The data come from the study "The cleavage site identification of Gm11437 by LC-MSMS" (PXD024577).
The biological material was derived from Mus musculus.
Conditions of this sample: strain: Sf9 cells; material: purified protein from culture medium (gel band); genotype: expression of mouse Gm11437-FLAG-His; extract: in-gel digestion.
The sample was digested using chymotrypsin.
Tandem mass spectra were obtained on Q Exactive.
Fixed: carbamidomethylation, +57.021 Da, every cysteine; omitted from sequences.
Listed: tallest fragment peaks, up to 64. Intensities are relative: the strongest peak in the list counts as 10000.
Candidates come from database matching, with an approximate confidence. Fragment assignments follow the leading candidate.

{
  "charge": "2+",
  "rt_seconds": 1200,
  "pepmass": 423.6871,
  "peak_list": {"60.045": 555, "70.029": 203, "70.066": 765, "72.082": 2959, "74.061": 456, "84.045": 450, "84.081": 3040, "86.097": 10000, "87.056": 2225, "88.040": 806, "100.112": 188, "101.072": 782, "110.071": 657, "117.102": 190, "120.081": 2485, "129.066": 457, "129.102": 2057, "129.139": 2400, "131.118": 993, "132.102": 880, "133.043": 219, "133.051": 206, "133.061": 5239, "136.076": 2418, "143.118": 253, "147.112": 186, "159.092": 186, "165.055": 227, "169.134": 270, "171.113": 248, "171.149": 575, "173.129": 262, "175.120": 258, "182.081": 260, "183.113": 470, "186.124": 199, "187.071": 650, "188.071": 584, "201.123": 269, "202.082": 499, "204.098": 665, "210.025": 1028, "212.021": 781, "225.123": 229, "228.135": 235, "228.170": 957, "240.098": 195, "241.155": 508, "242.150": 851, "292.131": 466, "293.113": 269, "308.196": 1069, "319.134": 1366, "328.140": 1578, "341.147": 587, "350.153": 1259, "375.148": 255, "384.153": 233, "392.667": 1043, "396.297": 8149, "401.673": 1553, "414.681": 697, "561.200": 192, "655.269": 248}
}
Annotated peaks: -
First choice: unassigned